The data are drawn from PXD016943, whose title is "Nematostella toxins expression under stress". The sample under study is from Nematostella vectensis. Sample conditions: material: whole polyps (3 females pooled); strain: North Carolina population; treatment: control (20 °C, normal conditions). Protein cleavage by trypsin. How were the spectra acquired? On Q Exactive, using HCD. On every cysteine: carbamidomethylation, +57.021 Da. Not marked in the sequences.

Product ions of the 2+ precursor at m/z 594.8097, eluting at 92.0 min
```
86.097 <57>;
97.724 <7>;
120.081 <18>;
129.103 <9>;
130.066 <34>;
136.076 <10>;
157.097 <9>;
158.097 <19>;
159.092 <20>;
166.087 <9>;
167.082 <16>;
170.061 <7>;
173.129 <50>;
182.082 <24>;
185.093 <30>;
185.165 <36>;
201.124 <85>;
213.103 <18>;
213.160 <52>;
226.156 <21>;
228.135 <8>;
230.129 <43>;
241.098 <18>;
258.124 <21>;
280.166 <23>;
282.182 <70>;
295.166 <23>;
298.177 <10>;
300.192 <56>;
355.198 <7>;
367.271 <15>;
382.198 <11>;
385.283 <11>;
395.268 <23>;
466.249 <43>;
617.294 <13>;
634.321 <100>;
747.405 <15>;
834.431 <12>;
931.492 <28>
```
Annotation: 86.10: immonium L/I | 120.08: immonium F | 159.09: immonium W | 166.09: y1 | 230.13: a2 | 258.12: b2 | 280.17: int(PSI-H2O) | 298.18: int(PSI) | 355.20: int(PKE) | 466.25: y8++ | 617.29: y5-NH3 | 634.32: y5 | 747.41: y6 | 834.43: y7 | 931.49: y8
Top candidate: WAPSIPKENF (99%)
Precursor mass error: +6.2 ppm
Cleavages seen: 5 of 9
Source protein: Malate dehydrogenase, cytoplasmic (NEMVEDRAFT_v1g185681, A7S4V3)
Location: 143-152
Precursor neutral mass: 1187.605 Da
Order taken from the database: W1-A2, P6-N9